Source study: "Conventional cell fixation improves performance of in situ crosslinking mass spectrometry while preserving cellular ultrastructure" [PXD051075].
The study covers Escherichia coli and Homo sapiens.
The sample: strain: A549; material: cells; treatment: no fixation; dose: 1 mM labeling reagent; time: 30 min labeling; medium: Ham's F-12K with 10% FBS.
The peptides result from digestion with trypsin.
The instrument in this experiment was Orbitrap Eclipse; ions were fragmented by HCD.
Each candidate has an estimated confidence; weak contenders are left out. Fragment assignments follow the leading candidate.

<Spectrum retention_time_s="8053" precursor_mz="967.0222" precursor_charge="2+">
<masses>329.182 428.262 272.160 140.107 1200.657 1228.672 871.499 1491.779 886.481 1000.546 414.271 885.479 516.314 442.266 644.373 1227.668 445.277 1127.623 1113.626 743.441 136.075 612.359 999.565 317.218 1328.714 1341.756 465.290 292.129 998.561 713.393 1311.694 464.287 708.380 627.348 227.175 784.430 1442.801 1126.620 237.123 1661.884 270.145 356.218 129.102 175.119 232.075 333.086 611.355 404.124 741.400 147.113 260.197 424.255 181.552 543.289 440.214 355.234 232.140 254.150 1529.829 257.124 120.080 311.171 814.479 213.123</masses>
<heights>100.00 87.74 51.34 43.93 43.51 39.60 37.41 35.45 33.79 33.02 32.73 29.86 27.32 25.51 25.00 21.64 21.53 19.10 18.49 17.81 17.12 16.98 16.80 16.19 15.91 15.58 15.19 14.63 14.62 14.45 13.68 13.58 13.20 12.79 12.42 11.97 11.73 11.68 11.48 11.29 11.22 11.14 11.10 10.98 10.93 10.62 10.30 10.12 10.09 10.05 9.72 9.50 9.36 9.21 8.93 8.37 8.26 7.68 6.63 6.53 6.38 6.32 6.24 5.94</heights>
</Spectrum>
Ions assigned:
  147.113 y1
  260.197 y2
  445.277 y4
  516.314 y5
  644.373 y6
  743.441 y7
  814.479 y8
  871.499 y9
  1000.546 y10
  1113.626 y11
  1200.657 y12
  1328.714 y13
  1491.779 y14
  1661.884 y16
  272.160 b2
  329.182 b3
  442.266 b4
  129.102 y1-H2O
  627.348 y6-NH3
  1311.694 y13-NH3
  254.150 b2-H2O
  311.171 b3-H2O
  424.255 b4-H2O
  414.271 a4
  257.124 internal-QAG
  292.129 internal-YQ
  355.234 internal-K(+56.03)GI
  136.075 imm Y
Peptide: SK(+56.03)GIYQSLEGAVQAGQLK
ID confidence: 90%
Alternatives: n/a
Mods: propionylation on K2; Molecular formula: C85H141N23O28; Theoretical neutral mass: 1932.0316 Da; Precursor mass error: -0.9 ppm; Share of listed intensity explained: 51%; Bond coverage: 15 of 17; Protein: Plectin (PLEC, Q15149); Location: 476-493; Precursor neutral mass: 1932.030 Da